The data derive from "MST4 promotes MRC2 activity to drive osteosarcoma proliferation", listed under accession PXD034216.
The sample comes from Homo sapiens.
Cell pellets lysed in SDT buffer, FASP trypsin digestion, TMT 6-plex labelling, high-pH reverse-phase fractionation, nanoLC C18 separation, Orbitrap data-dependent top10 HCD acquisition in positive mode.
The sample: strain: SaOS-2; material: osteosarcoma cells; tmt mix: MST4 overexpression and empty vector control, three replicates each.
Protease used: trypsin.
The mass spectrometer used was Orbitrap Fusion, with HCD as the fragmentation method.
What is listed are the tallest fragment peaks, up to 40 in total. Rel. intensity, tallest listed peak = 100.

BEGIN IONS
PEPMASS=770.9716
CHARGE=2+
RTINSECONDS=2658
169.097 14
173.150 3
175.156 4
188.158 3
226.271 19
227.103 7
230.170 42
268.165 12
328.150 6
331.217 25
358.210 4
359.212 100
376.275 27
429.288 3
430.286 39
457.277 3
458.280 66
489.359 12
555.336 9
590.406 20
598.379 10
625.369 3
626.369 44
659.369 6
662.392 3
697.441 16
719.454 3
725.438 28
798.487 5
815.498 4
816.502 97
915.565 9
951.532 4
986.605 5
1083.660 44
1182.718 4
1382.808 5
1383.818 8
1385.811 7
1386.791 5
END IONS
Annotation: 376.28: y1 +K(tmt) | 489.36: y2 +L | 590.41: y3 +T | 719.45: y4 +E | 816.50: y5 +P | 915.57: y6 +V | 986.61: y7 +A | 1083.66: y8 +P | 1182.72: y9 +V | 359.21: b1 +(tmt)-E | 458.28: b2 +V | 555.34: b3 +P | 626.37: b4 +A | 725.44: b5 +V | 951.53: b7 +PE | 798.49: y5-H2O | 331.22: a1 | 430.29: a2 | 598.38: a4 | 697.44: a5 | 169.10: internal-PA | 227.10: internal-PE | 268.17: internal-VPA | 328.15: internal-PET | 230.17: whole tag
Putative peptide: (tmt)-EVPAVPETLK(tmt) - high
Calculated mass: 1539.9278 Da; Bond coverage: 9 of 9; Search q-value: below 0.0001; Source protein: Large ribosomal subunit protein uL30 (RPL7, P18124); Protein's organism: Homo sapiens; Observed mass: 1539.929 Da